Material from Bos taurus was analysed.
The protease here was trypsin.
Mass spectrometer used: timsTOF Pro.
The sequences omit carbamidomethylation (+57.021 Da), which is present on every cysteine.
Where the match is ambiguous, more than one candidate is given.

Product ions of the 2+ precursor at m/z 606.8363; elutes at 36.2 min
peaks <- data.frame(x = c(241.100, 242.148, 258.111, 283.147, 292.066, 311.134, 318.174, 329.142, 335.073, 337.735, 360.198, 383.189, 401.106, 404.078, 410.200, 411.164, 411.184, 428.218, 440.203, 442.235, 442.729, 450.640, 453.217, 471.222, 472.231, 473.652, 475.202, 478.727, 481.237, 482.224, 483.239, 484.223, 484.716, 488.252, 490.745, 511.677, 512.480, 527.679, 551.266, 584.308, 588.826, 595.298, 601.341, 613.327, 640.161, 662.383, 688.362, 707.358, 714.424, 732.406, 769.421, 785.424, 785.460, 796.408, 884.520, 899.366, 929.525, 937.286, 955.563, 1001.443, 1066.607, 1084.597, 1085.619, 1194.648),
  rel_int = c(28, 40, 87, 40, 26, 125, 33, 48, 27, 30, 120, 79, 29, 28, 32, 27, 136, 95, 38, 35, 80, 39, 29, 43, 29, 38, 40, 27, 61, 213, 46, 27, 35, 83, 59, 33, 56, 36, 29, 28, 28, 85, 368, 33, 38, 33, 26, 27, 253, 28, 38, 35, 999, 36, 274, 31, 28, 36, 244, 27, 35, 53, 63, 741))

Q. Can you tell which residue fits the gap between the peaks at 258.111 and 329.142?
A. It works out to 71.031, which fits alanine (A) (residue mass 71.037).

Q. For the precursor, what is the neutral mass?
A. That works out to 1211.658 Da: (m/z − 1.00728) × 2.

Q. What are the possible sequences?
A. QEAVALLQGQR
Reliability: 0.99
Other contenders: none close

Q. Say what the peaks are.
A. 242.148 = internal LQ | 258.111 = b2 | 311.134 = b3-18 | 329.142 = b3 | 360.198 = y3 | 410.200 = b4-18 | 411.184 = b4-17 | 428.218 = b4 | 471.222 = y4-17 | 481.237 = b5-18 | 482.224 = b5-17 | 488.252 = y4 | 584.308 = y5-17 | 595.298 = b6-17 | 601.341 = y5 | 714.424 = y6 | 785.460 = y7 | 884.520 = y8 | 955.563 = y9 | 1066.607 = y10-18 | 1084.597 = y10

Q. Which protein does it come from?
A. Adapter molecule crk (CRK, E1BQ32), residues 94 to 104.